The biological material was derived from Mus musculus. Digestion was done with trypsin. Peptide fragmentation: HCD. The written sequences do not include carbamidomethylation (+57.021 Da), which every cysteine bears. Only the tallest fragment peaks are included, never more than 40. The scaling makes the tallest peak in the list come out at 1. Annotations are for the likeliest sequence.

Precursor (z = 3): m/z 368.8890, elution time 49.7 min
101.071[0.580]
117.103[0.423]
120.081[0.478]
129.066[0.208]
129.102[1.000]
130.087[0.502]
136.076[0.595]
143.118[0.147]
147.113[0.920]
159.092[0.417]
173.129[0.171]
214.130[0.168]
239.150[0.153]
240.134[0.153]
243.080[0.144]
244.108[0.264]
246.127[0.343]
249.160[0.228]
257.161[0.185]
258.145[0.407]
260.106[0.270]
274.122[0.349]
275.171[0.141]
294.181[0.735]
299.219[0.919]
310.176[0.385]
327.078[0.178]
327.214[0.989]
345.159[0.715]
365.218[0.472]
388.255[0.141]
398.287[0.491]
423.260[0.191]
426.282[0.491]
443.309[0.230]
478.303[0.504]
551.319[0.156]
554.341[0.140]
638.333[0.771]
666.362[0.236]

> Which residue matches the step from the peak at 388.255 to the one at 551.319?
The match is tyrosine (Y): gap 163.064, residue mass 163.063.

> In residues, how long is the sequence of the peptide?
Number of residues: 9.

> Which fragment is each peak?
101.071,imm Q
129.102,y1-H2O
130.087,y1-NH3
136.076,imm Y
147.113,y1
214.130,b2
257.161,y2-H2O
258.145,y2-NH3
275.171,y2
299.219,a3
327.214,b3
388.255,y3
398.287,a4
426.282,b4
551.319,y4
554.341,b5

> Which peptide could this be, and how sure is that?
RGIVQYLQK [firm]

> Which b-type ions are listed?
b2, b3, b4 and b5.

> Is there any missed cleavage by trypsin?
Cleavage did not occur after R1; the total is 1.

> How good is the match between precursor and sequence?
Compared with the calculated m/z (368.8890), the error amounts to 0.0 ppm.